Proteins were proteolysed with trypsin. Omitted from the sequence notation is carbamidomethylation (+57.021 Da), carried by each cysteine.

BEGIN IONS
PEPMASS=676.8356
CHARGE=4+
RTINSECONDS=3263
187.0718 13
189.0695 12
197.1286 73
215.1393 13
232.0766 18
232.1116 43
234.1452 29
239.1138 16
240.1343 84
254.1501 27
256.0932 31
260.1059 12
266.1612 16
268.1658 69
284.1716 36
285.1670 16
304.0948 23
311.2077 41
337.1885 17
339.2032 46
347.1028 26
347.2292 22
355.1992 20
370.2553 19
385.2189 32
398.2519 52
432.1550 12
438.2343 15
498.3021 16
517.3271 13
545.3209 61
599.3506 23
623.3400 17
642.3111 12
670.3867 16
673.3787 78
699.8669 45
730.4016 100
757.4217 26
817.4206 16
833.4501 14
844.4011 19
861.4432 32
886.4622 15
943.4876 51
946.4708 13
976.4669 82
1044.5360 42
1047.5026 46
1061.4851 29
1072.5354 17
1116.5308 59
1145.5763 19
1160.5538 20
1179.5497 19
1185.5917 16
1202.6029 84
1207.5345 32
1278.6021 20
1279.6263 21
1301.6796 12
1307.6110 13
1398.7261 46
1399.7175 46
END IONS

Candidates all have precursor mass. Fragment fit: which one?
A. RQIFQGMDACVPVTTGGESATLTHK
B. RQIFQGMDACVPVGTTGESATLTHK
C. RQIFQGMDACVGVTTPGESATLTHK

B, that is, RQIFQGMDACVPVGTTGESATLTHK. Count of matched b and y ions: 24 for A, 26 for B and 22 for C.

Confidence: 0.99
Annotated peaks: internal DA at 187.07, internal GM at 189.07, internal VP at 197.13, internal TL at 215.14, internal AC at 232.08, internal CV-CO at 232.11, internal TH at 239.11, internal PVG at 254.15, internal CV at 260.11, y2-H2O at 266.16, y2 at 284.17, b2 at 285.17, internal GMD at 304.09, b5++ at 337.19, internal DAC at 347.10, internal PVGT at 355.20, a3 at 370.26, y3 at 385.22, b3 at 398.25, internal QGMD at 432.16, y4 at 498.30, a4 at 517.33, b4 at 545.32, y5 at 599.35, y6 at 670.39, b5 at 673.38, y14++ at 699.87, b6 at 730.40, y7 at 757.42, a7 at 833.45, b7 at 861.44, y8 at 886.46, y9 at 943.49, b8 at 976.47, y10 at 1044.54, b9 at 1047.50, y11 at 1145.58, b22++ at 1160.55, y12 at 1202.60, b10 at 1207.53, b24++ at 1279.63, y13 at 1301.68, y14 at 1398.73, y14 iso1 at 1399.72